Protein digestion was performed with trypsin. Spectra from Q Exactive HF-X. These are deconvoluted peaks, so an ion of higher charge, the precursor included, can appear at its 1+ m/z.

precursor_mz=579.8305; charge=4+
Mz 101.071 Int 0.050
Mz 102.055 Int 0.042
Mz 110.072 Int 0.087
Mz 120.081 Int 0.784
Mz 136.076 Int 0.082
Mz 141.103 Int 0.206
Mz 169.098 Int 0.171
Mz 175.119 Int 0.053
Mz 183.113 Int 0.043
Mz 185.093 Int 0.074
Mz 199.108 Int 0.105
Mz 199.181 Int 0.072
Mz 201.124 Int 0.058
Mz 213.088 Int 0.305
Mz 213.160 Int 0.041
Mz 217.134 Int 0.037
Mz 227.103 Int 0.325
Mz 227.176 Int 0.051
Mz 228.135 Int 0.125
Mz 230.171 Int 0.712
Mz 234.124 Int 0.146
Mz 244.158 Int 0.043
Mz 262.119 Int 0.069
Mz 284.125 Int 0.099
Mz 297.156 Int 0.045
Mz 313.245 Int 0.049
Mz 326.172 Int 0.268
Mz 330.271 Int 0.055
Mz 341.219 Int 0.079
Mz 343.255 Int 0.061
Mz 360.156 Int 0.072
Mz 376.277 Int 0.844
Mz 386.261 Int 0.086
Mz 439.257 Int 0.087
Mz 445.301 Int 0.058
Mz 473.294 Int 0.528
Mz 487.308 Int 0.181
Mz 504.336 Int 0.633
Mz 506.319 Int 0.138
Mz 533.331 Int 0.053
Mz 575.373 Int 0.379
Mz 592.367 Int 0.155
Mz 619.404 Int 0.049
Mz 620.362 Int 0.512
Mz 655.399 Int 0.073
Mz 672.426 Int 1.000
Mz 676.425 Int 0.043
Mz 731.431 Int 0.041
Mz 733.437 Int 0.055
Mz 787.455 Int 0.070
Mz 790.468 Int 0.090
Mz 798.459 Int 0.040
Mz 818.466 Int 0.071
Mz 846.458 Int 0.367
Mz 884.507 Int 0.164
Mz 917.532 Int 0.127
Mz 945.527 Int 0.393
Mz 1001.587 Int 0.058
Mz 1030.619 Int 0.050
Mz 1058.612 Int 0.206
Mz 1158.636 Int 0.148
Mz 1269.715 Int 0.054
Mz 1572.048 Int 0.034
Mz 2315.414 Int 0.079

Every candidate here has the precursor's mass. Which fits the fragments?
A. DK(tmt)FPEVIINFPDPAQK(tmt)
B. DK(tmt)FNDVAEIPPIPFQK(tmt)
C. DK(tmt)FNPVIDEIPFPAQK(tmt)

A: DK(tmt)FPEVIINFPDPAQK(tmt). Matched b and y ion counts: 11 for A, 4 for B and 7 for C.

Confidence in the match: 99%
Fragment matches: {"Q immonium": 101.071, "E immonium": 102.055, "F immonium": 120.081, "int PA-CO": 141.103, "int PA": 169.098, "int PD-CO": 185.093, "int PE-CO": 199.108, "int II-CO": 199.181, "int PD": 213.088, "int VI": 213.160, "int PE": 227.103, "int II": 227.176, "int IN": 228.135, "cleaved tag": 230.171, "int NF-CO": 234.124, "y2-NH3++": 244.158, "int NF": 262.119, "int DPA": 284.125, "int PAQ": 297.156, "int PEV": 326.172, "int IIN": 341.219, "int FPD": 360.156, "y1": 376.277, "int PEVI": 439.257, "a2": 445.301, "b2": 473.294, "y2-NH3": 487.308, "y2": 504.336, "y3": 575.373, "a3": 592.367, "b3": 620.362, "y4-NH3": 655.399, "y4": 672.426, "int K(tmt)FPE": 731.431, "y5": 787.455, "a5": 818.466, "b5": 846.458, "y6": 884.507, "a6": 917.532, "b6": 945.527, "a7": 1030.619, "b7": 1058.612}